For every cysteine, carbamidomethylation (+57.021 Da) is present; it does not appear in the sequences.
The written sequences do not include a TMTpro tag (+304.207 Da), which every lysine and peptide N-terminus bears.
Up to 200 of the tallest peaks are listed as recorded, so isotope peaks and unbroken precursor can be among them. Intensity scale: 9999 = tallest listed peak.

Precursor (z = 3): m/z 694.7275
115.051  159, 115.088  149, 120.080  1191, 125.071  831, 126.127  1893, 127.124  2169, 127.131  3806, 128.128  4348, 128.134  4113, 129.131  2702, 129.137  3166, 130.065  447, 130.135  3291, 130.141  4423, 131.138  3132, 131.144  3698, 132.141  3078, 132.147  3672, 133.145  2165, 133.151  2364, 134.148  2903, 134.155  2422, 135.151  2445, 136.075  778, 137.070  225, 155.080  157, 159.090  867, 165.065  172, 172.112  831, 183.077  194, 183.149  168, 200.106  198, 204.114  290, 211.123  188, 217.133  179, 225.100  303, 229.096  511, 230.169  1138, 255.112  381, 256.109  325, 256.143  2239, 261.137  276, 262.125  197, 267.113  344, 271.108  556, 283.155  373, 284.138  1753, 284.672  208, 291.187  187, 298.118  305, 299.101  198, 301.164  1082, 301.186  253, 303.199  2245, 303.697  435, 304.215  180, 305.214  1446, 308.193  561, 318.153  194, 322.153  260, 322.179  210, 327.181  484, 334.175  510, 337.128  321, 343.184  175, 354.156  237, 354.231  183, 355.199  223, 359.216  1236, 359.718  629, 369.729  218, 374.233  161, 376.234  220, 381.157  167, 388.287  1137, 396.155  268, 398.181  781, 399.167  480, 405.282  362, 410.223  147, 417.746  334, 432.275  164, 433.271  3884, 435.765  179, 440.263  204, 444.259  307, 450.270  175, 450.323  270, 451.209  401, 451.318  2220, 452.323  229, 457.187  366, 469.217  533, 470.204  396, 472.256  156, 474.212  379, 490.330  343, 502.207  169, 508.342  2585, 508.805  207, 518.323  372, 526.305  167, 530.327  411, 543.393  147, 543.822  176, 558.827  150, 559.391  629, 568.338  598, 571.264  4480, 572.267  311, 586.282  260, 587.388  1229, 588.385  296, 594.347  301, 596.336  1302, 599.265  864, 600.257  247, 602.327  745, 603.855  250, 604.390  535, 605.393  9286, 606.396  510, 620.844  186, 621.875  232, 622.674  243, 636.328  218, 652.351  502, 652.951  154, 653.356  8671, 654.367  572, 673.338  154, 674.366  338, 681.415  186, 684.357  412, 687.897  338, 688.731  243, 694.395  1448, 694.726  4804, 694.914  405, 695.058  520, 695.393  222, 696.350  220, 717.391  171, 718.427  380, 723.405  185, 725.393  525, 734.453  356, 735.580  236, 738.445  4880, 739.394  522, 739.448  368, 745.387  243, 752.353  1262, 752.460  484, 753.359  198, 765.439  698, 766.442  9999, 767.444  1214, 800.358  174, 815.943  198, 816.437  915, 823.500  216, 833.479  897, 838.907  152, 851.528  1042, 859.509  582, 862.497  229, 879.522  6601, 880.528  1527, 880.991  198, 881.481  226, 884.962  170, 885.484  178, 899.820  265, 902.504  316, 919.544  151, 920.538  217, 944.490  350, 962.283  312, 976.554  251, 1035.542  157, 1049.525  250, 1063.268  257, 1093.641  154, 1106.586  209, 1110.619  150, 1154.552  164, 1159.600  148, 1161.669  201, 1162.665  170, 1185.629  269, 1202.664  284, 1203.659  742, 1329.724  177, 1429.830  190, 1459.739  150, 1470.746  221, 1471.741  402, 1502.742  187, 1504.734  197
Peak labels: {"120.080": "imm(F)", "126.127": "reporter ion", "127.124": "reporter ion", "127.131": "reporter ion", "128.128": "reporter ion", "128.134": "reporter ion", "129.131": "reporter ion", "129.137": "reporter ion", "130.135": "reporter ion", "130.141": "reporter ion", "131.138": "reporter ion", "131.144": "reporter ion", "132.141": "reporter ion", "132.147": "reporter ion", "133.145": "reporter ion", "133.151": "reporter ion", "134.148": "reporter ion", "134.155": "reporter ion", "135.151": "reporter ion", "136.075": "imm(Y)", "155.080": "internal PG", "159.090": "imm(W)", "256.143": "internal PW-CO", "284.138": "internal PW", "303.199": "y3^2", "305.214": "cleaved tag", "334.175": "internal YGI", "381.157": "internal PWN(-nh3)", "405.282": "a1", "433.271": "b1", "451.318": "y1", "452.323": "y1 13C", "490.330": "y2-H2O", "502.207": "internal WN(-nh3)AF", "508.342": "y2", "568.338": "a2", "596.336": "b2", "602.327": "y8^2", "605.393": "y3", "606.396": "y3 13C", "636.328": "b3-NH3", "653.356": "b3", "688.731": "precursor-H2O^3", "694.726": "precursor^3", "695.058": "precursor^3 13C", "695.393": "precursor^3 13C2", "734.453": "y4-H2O", "738.445": "a4", "739.448": "a4 13C", "752.460": "y4", "766.442": "b4", "767.444": "b4 13C", "823.500": "y5", "851.528": "a5", "862.497": "b5-NH3", "879.522": "b5", "880.528": "b5 13C", "1106.586": "y7", "1203.659": "y8", "1429.830": "y10"}
First choice: QYGIIPWN(-nh3)AFPGK
Probability correct: 70%
Alternatives: none close

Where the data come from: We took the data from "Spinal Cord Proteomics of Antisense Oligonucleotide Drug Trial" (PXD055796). The sample is from Homo sapiens. Recorded for this sample: run type: fraction series; material: spinal cord tissue; extract: high-pH reversed-phase peptide fraction; fraction: 43. Peptides were generated by digestion with trypsin. Instrument: Orbitrap Astral (fragmentation by HCD).